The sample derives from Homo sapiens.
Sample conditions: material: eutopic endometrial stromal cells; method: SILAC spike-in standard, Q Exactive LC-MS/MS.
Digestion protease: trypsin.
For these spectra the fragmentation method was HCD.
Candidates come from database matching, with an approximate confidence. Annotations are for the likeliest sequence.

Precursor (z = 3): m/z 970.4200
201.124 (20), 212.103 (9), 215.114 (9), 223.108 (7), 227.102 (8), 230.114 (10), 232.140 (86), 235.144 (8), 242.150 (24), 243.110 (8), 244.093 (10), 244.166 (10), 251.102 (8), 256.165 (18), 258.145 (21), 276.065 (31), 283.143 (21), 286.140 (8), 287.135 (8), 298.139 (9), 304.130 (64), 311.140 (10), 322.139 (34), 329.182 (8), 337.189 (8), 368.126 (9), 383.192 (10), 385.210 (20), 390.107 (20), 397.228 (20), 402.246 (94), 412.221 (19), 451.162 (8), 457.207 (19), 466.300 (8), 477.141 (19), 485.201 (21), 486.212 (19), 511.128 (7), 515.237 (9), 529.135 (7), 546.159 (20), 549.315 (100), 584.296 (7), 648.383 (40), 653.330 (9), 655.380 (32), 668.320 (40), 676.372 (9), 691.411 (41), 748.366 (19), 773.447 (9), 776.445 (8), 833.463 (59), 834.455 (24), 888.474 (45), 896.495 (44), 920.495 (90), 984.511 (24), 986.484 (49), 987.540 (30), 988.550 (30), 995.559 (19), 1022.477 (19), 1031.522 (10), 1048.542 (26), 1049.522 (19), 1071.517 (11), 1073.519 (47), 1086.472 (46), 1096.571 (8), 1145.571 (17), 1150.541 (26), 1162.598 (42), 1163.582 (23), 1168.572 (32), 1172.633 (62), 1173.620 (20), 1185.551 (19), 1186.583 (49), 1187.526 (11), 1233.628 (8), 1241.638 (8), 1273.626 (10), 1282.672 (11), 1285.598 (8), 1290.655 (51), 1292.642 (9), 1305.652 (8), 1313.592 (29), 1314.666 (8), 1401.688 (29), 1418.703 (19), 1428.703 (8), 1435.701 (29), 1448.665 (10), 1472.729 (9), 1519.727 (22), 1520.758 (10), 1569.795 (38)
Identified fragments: 215.11 y2-NH3, 232.14 y2, 243.11 internal GAN, 276.07 b2, 287.14 internal TQG, 304.13 internal GYT-H2O, 322.14 internal GYT, 329.18 internal SLQ, 368.13 internal M(+15.99)GY, 390.11 b3, 402.25 y4, 477.14 b4, 546.16 b5-H2O, 549.32 y5, 648.38 y6, 776.45 y7, 833.46 y8, 920.50 y9, 1031.52 y10-NH3, 1145.57 y11-NH3, 1162.60 y11, 1233.63 y12, 1273.63 y13-NH3, 1290.66 y13, 1401.69 y14-NH3, 1418.70 y14
Top hit: C(+57.02)DNSSMSLQM(+15.99)GYTQGANQSGQVFGLGR
Conf.: 0.60
Next best: C(+57.02)DNSSM(+15.99)SLQMGYTQGANQSGQVFGLGR, probability 0.40
The doubt is over which residue is modified.
Protein: Calponin-2 (CNN2, Q99439) | Protein positions: 240-266 | Taxon: Homo sapiens